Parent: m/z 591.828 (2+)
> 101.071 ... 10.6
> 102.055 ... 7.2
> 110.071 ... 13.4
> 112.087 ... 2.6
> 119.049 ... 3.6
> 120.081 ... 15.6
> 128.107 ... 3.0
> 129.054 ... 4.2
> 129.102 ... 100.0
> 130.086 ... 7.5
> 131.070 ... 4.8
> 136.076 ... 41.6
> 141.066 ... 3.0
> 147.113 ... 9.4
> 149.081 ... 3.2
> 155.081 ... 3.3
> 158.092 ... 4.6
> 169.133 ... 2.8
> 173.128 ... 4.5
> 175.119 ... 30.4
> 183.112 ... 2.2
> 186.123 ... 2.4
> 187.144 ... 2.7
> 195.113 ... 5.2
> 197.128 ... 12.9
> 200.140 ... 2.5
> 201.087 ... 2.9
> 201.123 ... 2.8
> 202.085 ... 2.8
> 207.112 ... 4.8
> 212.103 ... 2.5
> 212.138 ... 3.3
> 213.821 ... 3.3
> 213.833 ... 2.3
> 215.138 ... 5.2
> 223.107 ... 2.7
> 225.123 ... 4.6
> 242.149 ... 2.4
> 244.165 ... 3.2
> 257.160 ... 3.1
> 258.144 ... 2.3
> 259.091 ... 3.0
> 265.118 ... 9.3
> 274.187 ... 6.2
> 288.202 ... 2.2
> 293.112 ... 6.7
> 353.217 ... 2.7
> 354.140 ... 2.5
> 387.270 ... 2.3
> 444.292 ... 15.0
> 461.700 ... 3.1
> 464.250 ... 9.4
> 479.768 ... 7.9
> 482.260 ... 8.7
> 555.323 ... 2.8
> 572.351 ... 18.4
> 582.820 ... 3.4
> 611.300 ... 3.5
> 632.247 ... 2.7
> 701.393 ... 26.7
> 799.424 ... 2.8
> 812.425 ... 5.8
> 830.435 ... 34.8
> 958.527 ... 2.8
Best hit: (-17.03)-QLKEEQGLVR
ID confidence: very strong, 99%
Mods: cyclisation to pyroglutamate on the N-terminus
Molecular formula: C51H87N15O17
Calculated monoisotopic mass: 1181.6404 Da
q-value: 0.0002
Organism: Mus musculus
Stretches of unproven order: Q1-L2
Peak identities: 101.071 = imm. Q, 102.055 = imm. E, 112.087 = imm. R-NH3, 158.092 = y1-NH3, 175.119 = y1, 197.128 = a2, 207.112 = b2-H2O, 225.123 = b2, 257.160 = y2-NH3, 274.187 = y2, 353.217 = b3, 387.270 = y3, 444.292 = y4, 464.250 = b4-H2O, 479.768 = y8(2+), 482.260 = b4, 555.323 = y5-NH3, 572.351 = y5, 582.820 = p-H2O(2+), 611.300 = b5, 701.393 = y6, 812.425 = y7-H2O, 830.435 = y7, 958.527 = y8

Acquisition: The specimen is from Mus musculus. Protease used: trypsin. Instrument: Q Exactive HF (fragmentation by HCD).